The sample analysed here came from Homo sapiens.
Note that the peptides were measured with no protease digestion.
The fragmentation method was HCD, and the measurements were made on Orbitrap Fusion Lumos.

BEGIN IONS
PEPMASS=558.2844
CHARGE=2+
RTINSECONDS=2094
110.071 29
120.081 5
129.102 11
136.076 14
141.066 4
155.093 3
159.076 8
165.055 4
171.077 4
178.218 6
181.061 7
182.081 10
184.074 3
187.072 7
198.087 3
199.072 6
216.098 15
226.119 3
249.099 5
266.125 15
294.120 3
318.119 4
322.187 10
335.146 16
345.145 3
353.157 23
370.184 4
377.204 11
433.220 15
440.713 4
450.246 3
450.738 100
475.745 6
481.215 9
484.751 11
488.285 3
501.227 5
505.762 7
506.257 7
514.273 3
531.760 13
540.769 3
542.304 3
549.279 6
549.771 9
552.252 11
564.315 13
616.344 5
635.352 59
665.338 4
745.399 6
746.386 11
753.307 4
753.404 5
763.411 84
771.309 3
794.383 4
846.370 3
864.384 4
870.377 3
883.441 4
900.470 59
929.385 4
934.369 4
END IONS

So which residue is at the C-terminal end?
F, that is, phenylalanine.

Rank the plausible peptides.
SQHQAIERF, near certain, 99%

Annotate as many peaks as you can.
[(110.071, "immonium H"), (120.081, "immonium F"), (198.087, "b2-H2O+"), (199.072, "b2-NH3+"), (216.098, "b2+"), (266.125, "QH internal"), (322.187, "y2+"), (335.146, "b3-H2O+"), (353.157, "b3+"), (433.220, "y3-H2O+"), (450.246, "HQAI internal"), (450.738, "y7++"), (475.745, "b8++"), (481.215, "b4+"), (505.762, "y8-H2O++"), (506.257, "y8-NH3++"), (549.279, "precursor-H2O++"), (549.771, "precursor-NH3++"), (552.252, "b5+"), (564.315, "y4+"), (635.352, "y5+"), (665.338, "b6+"), (745.399, "y6-H2O+"), (746.386, "y6-NH3+"), (763.411, "y6+"), (794.383, "b7+"), (883.441, "y7-NH3+"), (900.470, "y7+")]

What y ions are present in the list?
y2, y4, y5, y6 and y7.

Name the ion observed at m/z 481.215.
m/z 481.215: b4+, the first 4 residues (SQHQ), charge 1+.

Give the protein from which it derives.
Interleukin-32 (IL32, P24001), residues 63 to 71.

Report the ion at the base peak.
That's y7++ at m/z 450.738, in other words the last 7 residues (HQAIERF), charge 2+.